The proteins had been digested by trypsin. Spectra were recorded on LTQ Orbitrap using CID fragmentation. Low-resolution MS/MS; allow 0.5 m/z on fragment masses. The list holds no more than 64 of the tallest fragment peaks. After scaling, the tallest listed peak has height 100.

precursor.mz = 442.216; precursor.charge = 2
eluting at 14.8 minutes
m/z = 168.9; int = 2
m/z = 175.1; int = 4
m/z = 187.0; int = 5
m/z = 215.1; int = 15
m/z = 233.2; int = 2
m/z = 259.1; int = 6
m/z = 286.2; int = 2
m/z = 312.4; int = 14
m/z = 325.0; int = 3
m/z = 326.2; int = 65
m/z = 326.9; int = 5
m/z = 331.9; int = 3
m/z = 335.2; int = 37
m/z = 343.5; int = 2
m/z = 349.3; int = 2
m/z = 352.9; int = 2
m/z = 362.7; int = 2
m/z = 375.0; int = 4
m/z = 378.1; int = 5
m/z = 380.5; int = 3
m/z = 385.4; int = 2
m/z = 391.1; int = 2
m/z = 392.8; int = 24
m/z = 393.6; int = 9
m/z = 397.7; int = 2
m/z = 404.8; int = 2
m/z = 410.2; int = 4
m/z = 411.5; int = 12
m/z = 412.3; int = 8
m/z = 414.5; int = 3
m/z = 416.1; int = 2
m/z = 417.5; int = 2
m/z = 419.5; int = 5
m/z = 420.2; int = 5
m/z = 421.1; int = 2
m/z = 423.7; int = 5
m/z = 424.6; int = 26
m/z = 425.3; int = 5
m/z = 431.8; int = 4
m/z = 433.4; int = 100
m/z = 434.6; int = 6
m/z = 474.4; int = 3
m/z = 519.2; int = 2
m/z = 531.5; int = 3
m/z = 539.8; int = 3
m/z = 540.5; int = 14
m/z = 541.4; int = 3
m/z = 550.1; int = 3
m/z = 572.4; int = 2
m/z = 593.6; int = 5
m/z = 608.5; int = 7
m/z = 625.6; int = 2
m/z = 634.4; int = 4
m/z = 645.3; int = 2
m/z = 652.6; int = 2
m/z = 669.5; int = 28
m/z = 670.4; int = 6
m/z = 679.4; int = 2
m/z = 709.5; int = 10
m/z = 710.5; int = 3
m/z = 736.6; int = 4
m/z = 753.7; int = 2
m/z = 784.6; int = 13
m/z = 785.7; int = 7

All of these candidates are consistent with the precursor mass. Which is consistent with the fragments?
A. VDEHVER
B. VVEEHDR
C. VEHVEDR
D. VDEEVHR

D, i.e. VDEEVHR. Looking at matched b and y ions, we get 8 for A, 5 for B, 6 for C and 11 for D.

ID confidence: 0.99
Marked peaks: 433.4 [p-H2O++] | 326.2 [b3-H2O+] | 335.2 [y5++] | 669.5 [y5+] | 392.8 [y6++] | 215.1 [b2+] | 540.5 [y4+] | 312.4 [y2+] | 784.6 [y6+] | 411.5 [y3+] | 709.5 [b6+] | 785.7 [y6+ 13C] | 670.4 [y5+ 13C] | 710.5 [b6+ 13C] | 541.4 [y4+ 13C] | 572.4 [b5+]